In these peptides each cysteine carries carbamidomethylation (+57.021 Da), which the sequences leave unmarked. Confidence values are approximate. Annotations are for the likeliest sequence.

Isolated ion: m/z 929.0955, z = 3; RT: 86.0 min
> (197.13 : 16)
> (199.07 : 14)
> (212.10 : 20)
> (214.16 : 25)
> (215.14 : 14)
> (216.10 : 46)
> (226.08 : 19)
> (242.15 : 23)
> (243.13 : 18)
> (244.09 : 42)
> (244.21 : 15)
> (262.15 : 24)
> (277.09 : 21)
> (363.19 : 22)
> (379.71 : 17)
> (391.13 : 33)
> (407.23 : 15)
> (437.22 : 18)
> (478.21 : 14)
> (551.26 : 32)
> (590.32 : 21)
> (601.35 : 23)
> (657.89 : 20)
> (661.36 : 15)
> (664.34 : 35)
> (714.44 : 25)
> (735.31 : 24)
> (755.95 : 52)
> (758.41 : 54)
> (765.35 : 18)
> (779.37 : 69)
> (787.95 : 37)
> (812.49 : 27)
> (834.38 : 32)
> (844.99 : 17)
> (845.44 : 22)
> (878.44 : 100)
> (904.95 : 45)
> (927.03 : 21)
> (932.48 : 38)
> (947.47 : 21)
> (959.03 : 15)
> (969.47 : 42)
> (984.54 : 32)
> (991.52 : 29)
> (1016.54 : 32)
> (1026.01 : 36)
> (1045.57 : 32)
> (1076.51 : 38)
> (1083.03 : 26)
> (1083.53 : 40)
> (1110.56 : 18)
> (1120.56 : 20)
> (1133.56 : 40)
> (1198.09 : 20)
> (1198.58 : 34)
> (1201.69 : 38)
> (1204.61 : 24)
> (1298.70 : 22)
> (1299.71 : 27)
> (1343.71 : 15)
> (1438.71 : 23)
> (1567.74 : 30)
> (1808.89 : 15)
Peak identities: y3 +SEK = 363.19; y4 +D = 478.21; y6 +QE = 735.31; y7 +V = 834.38; y8 +I = 947.47; y9 +E = 1076.51; y10 +K = 1204.61; y12 +SF = 1438.71; y13 +E = 1567.74; y16 +GAI = 1808.89; y16++ = 904.95; y17++ +E = 969.47; y18++ +L = 1026.01; y19++ +N = 1083.03; y20++ +T = 1133.56; y21++ +E = 1198.09; b2 +NE = 244.09; b3 +M[+15.9949] = 391.13; b2-H2O = 226.08; a2 = 216.10; internal GAI = 242.15; y19++ isotope = 1083.53; y21++ isotope = 1198.58
Possible peptides:
#1 NEM[+15.9949]ETNLEGAIESFKEIVQEDSEK (confidence 0.99)
Modified residues: oxidation on M3
Monoisotopic mass: 2784.2648 Da
Matched intensity: 38%
Bonds covered: 16 of 23
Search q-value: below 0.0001
Source protein: PCI domain containing protein (EHI_174890, C4LZL4)
Position in protein: 32-55
Organism: Entamoeba histolytica
Precursor neutral mass: 2784.265 Da
Stretches of unproven order: N1-E2, G9-I11, S13-F14, Q19-E20, S22-K24

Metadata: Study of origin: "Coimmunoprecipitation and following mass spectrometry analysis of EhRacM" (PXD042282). The sample was prepared from Entamoeba histolytica HM-1:IMSS. Recorded for this sample: strain: HM-1:IMSS; material: trophozoites; genotype: HA-EhRacM overexpression; treatment: DSP crosslinking; medium: BIS medium; extract: anti-HA co-immunoprecipitation eluate. Protein cleavage by trypsin. Acquisition instrument: Orbitrap Fusion Lumos.